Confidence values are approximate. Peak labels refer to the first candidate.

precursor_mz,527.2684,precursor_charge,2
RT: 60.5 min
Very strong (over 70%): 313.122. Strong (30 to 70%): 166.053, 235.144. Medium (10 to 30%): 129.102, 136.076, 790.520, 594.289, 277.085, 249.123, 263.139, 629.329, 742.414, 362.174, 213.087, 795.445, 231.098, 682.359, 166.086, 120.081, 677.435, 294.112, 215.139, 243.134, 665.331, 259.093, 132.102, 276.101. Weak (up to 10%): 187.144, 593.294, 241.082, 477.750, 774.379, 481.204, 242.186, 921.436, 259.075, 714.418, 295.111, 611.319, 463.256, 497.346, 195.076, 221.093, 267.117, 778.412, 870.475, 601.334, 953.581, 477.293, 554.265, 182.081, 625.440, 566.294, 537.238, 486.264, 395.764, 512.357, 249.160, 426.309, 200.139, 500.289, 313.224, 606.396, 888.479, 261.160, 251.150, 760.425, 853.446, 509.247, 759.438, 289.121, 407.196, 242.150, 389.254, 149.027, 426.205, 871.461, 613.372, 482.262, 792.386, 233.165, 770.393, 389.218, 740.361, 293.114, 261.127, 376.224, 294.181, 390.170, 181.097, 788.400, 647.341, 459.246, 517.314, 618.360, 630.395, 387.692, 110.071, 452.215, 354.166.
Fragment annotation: y1 at 166.05; y2-NH3 at 277.09; b5-H2O at 629.33; b6-H2O at 742.41; y6 at 795.45; a2 at 231.10; y5 at 682.36; imm(F) at 120.08; y2 at 294.11; y5-NH3 at 665.33; b2 at 259.09; y2-H2O at 276.10; b2-H2O at 241.08; y6-NH3 at 778.41; b7-H2O at 870.48; y4 at 554.27; y4-NH3 at 537.24; b7 at 888.48; b6 at 760.43; y3 at 407.20; internal-LKF at 389.25; b7-NH3 at 871.46; b4-H2O at 482.26; internal-FLQ at 389.22; y3-NH3 at 390.17; b5 at 647.34; internal-KFLQ at 517.31; y5-CH4SO at 618.36; b3-H2O at 354.17
Proposed sequence: EELKFLQM[Oxidation]
Probability correct: 0.99
Modifications: oxidation on M8 | Molecular formula: C47H76N10O15S | Calculated mass: 1052.5212 Da | Mass error: +1.0 ppm | Explained intensity: 30% | Measured neutral mass: 1052.522 Da | Order taken from the database: none
Likely interfering peptide: IHDDLPTEL (2+), giving y1 at 132.10; b2 at 251.15; y4 at 459.25; b4 at 481.20; b5 at 594.29; b7 at 792.39; b8 at 921.44

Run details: This one is from Homo sapiens. There was no protease digestion in this experiment. Fragmentation: HCD; instrument: Orbitrap Fusion Lumos.